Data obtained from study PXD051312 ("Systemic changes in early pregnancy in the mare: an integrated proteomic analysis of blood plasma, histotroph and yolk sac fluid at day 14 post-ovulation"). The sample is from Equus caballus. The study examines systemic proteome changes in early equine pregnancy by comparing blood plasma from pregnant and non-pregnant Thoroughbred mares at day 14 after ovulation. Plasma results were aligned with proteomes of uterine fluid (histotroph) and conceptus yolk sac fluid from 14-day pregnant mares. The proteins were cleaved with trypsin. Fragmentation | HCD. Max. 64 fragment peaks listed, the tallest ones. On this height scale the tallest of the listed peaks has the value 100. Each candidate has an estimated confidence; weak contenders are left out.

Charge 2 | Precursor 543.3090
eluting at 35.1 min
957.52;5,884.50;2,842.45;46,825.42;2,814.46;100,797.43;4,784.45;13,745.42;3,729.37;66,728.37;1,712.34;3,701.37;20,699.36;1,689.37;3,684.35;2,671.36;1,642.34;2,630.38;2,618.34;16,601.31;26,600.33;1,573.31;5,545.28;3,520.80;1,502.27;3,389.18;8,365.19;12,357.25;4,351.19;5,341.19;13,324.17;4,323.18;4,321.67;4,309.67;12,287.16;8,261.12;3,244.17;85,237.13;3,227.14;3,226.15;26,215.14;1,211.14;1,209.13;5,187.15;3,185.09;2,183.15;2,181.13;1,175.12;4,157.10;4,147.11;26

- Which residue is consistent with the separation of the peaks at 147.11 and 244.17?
  Spacing 97.06 -> proline (P), residue mass 97.05.

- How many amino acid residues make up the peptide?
  Its length is 9 residues.

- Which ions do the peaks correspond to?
  y1 +K (147.11); y2 +P (244.17); y3 +L (357.25); y6 +PYQ (745.42); b2 +SP (185.09); b3 +R (341.19); b5 +PY (601.31); b6 +Q (729.37); b6++ (365.19); b7 +L (842.45); y2-H2O (226.15); y2-NH3 (227.14); y7-NH3 (884.50); b3-H2O (323.18); b3-NH3 (324.17); b6-NH3 (712.34); b7-NH3 (825.42); a2 (157.10); a5 (573.31); a6 (701.37); a7 (814.46); int LP-CO (183.15); int LP (211.14); int PY (261.12); int PYQ (389.18); int PYQL (502.27); int RPYQ (545.28); int PRPYQ (642.34)

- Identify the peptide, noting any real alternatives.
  {"SPRPYQLPK": "99%"}